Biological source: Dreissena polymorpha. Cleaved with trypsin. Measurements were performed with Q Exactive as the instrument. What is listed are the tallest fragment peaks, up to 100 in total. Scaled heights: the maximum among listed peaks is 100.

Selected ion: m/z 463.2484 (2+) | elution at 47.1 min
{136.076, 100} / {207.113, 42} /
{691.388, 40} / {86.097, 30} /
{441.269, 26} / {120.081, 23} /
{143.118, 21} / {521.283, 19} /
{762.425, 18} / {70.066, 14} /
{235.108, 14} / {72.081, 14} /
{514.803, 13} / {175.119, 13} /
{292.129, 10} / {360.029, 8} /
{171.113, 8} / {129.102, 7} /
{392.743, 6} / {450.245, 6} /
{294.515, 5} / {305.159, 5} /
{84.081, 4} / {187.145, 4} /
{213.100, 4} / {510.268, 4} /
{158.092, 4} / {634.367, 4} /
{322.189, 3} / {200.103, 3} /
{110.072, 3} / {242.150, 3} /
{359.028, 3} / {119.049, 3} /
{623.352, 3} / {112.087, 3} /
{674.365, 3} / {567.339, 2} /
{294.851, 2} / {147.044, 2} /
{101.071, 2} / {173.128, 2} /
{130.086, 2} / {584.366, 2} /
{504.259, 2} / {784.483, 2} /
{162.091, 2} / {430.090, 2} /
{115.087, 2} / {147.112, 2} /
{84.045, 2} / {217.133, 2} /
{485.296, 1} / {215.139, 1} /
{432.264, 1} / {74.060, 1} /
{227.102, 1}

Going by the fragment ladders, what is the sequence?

The neutral mass of the precursor (m/z 463.2484, 2+) is 924.482 Da.

Reading from the C-terminal end, the y series starts at water plus a proton (19.018):
y1 175.119: +156.101 = R
y2 322.189: +147.070 = F
y3 450.245: +128.056 = Q
y4 521.283: +71.038 = A
y5 634.367: +113.084 = L/I
y6 691.388: +57.021 = G
y7 762.425: +71.037 = A
Last y ion to MH+: 163.06 = Y

b ladder from the N-terminus, baseline proton = 1.007:
b2 235.108: +234.101 = a gap that may be A + Y, or F + S, or H + P (this step gives no order)
b3 292.129: +57.021 = G

The spectrum matches YAGLAQFR, whose calculated mass is 924.482 Da. The ladders do not distinguish L from I.

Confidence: almost certain
Identified fragments: 136.076: imm. Y, 207.113: a2, 691.388: y6, 86.097: imm. L/I, 120.081: imm. F, 143.118: int(GL-28), 521.283: y4, 762.425: y7, 235.108: b2, 175.119: y1, 292.129: b3, 171.113: int(GL), 450.245: y3, 305.159: y2-17, 158.092: y1-17, 634.367: y5, 322.189: y2, 200.103: int(AQ), 242.150: int(AGL), 112.087: imm. R-17, 674.365: y6-17, 101.071: imm. Q, 504.259: y4-17, 84.045: imm. Q-17